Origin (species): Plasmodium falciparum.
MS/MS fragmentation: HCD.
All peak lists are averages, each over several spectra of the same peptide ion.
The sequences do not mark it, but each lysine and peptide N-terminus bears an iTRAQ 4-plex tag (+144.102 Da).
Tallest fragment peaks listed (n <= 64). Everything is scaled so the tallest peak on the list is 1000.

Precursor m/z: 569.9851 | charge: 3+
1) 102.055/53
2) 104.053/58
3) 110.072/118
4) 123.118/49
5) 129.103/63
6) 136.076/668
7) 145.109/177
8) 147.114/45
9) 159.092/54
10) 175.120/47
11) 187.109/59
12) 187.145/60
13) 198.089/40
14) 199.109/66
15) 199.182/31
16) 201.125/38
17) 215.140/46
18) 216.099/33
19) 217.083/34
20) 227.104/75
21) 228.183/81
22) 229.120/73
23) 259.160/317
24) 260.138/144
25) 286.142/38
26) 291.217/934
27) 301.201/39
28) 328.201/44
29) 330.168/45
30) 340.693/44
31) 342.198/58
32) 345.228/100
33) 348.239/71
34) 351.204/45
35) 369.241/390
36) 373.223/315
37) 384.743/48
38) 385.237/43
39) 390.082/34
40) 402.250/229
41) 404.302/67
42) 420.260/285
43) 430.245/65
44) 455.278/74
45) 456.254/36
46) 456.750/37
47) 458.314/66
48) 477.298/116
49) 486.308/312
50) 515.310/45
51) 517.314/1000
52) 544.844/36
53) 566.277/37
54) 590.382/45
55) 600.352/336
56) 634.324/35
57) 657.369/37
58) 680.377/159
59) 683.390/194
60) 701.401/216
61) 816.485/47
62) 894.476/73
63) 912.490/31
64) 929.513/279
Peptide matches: {"DIINTIDVYPEK": "confident, 99%"}
Modifications: only the fixed ones
Elemental formula: C72[13C]6H126N16[15N]2O24
Theoretical neutral mass: 1706.9334 Da
Explained intensity: 75%
Bonds covered: 11 of 11
Peaks accounted for: 517.314 [y3], 291.217 [y1], 136.076 [Y immonium], 600.352 [b4], 259.160 [y3^2], 373.223 [b2], 486.308 [b3], 420.260 [y2], 929.513 [b7], 402.250 [y2-H2O], 701.401 [b5], 683.390 [b5-H2O], 145.109 [intact tag], 680.377 [y4], 260.138 [b1], 345.228 [a2], 227.104 [internal-PE], 229.120 [internal-ID], 894.476 [y6], 458.314 [a3], 199.109 [internal-PE-CO], 187.145 [internal-TI-CO], 102.055 [E immonium], 215.140 [internal-TI], 330.168 [internal-TID], 340.693 [y4^2], 198.089 [internal-NT-H2O], 201.125 [internal-ID-CO], 216.099 [internal-NT], 912.490 [b7-NH3]